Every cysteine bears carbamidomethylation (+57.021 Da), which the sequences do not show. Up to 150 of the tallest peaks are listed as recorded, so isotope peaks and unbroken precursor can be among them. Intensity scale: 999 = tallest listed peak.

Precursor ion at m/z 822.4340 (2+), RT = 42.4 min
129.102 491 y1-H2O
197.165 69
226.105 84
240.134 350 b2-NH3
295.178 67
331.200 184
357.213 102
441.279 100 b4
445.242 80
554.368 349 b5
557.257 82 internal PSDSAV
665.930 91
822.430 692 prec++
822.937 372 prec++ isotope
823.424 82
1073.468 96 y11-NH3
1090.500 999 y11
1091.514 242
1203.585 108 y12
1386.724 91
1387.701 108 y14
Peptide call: KQLALPSDSAVNGESK
Estimated confidence: tentative, 60%
Neutral mass: 1642.853 Da

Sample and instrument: This one is from Solanum lycopersicum. Sample conditions: strain: Micro-Tom; material: stamens from 10 mm floral buds. The peptides come from proteins digested with trypsin. MS used: Q Exactive.